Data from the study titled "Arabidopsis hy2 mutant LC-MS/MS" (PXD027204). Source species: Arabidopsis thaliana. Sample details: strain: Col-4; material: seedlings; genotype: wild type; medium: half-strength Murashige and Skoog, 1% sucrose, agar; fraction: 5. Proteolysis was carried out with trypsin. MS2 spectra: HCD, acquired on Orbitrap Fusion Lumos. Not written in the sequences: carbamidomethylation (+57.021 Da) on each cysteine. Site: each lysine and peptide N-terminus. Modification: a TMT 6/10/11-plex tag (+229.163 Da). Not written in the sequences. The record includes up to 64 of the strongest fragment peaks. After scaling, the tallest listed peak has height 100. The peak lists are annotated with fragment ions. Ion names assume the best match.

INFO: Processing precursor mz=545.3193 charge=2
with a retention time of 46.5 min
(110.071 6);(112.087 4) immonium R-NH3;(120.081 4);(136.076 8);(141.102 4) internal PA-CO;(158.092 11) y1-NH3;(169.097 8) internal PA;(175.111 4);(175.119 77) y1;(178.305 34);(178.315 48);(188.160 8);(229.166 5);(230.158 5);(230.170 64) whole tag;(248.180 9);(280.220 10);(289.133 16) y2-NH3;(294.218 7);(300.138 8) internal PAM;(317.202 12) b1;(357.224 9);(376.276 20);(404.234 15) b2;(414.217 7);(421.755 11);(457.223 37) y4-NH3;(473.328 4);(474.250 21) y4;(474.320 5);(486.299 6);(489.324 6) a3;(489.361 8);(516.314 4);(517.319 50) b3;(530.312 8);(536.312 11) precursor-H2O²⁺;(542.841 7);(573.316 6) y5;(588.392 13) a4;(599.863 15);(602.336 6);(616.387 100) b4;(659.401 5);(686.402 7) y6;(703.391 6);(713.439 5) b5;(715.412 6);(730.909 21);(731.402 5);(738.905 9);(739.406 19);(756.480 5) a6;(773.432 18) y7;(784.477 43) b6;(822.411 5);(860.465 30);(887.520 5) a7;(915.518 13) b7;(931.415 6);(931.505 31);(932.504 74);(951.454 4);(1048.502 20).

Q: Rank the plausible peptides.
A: SSLVPAMR (0.99)

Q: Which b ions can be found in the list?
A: b1, b2, b3, b4, b5, b6 and b7.

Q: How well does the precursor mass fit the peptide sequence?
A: With a calculated m/z of 545.3180, the error comes to +2.3 ppm.